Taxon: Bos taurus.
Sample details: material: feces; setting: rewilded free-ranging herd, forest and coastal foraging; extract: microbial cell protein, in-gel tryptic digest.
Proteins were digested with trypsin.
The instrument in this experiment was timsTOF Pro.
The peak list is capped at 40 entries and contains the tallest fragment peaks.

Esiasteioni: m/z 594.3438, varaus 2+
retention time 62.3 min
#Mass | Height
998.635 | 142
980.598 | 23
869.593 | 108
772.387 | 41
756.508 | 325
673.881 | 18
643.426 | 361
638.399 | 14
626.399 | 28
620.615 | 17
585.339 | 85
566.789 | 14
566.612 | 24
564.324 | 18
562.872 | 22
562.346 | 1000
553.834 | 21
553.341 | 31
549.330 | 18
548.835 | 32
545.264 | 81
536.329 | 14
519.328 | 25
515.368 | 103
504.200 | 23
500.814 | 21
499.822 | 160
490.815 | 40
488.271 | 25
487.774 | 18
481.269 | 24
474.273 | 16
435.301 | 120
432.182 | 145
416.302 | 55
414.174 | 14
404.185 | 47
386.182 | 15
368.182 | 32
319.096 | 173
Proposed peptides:
1. (ac)-M(ox)ELLQVLKR, 99%
Chemical formula: C52H94N14O15S; Calculated monoisotopic mass: 1186.6744 Da; Neutral mass: 1186.673 Da
Marked peaks: precursor-CH4SO++ (562.346); y5 (643.426); y6 (756.508); b2 (319.096); y8++ (499.822); b3 (432.182); y8 (998.635); y7++ (435.301); y7 (869.593); y4 (515.368); precursor-H2O++ (585.339); b4 (545.264); y3 (416.302); a3 (404.185); b6 (772.387); y8-H2O++ (490.815); b3-CH4SO (368.182); y5-NH3 (626.399); b4-CH4SO (481.269); b3-H2O (414.174)